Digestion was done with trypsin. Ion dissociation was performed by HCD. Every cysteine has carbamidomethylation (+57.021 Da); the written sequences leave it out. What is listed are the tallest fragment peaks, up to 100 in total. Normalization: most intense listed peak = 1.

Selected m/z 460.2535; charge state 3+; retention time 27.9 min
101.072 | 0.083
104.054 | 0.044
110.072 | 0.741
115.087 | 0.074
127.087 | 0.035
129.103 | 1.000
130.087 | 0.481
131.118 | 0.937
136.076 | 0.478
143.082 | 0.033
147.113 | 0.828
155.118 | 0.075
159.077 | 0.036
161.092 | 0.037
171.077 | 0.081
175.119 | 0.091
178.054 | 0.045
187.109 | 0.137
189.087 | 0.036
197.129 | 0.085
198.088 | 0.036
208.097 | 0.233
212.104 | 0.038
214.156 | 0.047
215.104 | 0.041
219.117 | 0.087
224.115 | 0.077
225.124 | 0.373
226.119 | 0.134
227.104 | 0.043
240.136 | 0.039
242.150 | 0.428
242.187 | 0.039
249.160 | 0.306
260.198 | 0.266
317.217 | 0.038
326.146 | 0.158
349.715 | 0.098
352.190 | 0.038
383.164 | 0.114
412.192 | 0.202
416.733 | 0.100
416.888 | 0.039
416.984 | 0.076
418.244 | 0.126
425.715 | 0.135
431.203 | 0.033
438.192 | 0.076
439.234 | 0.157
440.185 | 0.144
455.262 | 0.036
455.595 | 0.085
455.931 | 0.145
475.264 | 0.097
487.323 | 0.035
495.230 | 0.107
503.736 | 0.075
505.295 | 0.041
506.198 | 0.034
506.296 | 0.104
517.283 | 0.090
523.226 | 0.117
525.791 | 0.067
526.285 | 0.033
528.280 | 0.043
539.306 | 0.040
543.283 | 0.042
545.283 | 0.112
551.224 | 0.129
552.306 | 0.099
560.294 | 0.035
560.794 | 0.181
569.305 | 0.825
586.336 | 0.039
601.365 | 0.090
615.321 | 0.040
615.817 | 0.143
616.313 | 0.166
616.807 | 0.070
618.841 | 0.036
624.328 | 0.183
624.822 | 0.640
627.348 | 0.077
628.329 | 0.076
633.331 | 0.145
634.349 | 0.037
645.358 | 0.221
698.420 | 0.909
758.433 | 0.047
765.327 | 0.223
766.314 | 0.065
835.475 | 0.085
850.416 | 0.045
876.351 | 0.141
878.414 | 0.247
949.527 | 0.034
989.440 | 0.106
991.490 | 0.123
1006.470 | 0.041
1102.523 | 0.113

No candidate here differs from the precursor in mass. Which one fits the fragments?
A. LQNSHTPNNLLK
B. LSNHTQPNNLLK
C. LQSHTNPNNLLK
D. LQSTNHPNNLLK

LQSTNHPNNLLK, listed as D. Matched b and y ions by option: 11 for A, 9 for B, 12 for C and 16 for D.

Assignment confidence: 99%
Marked peaks:
101.072  Imm-Q
110.072  Imm-H
129.103  y1-H2O
130.087  y1-NH3
147.113  y1
161.092  int. ST-CO
171.077  int. ST-H2O
189.087  int. ST
212.104  int. PN
214.156  a2
225.124  b2-NH3
242.150  b2
242.187  y2-H2O
260.198  y2
326.146  int. PNN
349.715  y6(2+)
418.244  y7(2+)
439.234  int. PNNL
455.262  int. NNLL
475.264  y8(2+)
487.323  y4
495.230  b9-NH3(2+)
503.736  b9(2+)
517.283  y9-NH3(2+)
525.791  y9(2+)
560.294  y10-H2O(2+)
560.794  y10-NH3(2+)
569.305  y10(2+)
601.365  y5
624.328  y11-H2O(2+)
624.822  y11-NH3(2+)
633.331  y11(2+)
698.420  y6
835.475  y7
949.527  y8
989.440  b9-NH3
1006.470  b9
1102.523  b10-NH3